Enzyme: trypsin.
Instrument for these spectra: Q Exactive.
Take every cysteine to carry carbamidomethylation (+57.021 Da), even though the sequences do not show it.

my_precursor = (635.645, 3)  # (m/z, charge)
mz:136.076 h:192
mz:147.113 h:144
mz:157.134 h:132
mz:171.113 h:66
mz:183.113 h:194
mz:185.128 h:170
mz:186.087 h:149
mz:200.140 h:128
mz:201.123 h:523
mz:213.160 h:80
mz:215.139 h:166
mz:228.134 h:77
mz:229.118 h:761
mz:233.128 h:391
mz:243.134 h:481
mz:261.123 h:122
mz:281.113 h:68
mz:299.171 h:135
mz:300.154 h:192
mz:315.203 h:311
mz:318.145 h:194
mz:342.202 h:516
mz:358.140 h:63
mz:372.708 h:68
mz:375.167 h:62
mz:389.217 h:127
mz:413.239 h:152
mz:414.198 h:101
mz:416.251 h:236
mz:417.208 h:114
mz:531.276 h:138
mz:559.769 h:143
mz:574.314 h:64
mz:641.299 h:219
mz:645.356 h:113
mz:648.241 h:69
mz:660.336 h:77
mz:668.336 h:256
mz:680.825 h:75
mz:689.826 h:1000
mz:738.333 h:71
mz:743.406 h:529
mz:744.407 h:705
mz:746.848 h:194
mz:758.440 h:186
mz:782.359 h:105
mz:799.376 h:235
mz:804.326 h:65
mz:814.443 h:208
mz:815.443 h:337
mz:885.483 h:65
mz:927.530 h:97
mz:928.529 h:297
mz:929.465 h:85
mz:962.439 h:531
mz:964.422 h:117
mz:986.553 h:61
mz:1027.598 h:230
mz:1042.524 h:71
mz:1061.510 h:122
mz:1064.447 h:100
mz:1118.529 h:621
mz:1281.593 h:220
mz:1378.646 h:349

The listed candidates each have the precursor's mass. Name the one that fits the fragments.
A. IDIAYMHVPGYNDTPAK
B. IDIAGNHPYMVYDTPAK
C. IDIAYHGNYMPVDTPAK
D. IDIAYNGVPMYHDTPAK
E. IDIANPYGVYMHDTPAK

The answer is E.

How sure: high
Labelled peaks: imm. Y = 136.08, y1 = 147.11, int(IA-CO) = 157.13, int(IA) = 185.13, int(AN) = 186.09, y2-H2O = 200.14, a2 = 201.12, b2 = 229.12, int(PY-CO) = 233.13, int(PY) = 261.12, int(IAN) = 299.17, int(DIA) = 300.15, y3 = 315.20, int(PYG) = 318.15, b3 = 342.20, int(NPY) = 375.17, b4 = 413.24, int(DIAN) = 414.20, y4 = 416.25, y5 = 531.28, y10²⁺ = 559.77, y11²⁺ = 641.30, y6 = 668.34, y12-H2O²⁺ = 680.83, y12²⁺ = 689.83, y13-NH3²⁺ = 738.33, y13²⁺ = 746.85, y14²⁺ = 782.36, y7 = 799.38, y8 = 962.44, y9 = 1061.51, y10 = 1118.53, y11 = 1281.59, y12 = 1378.65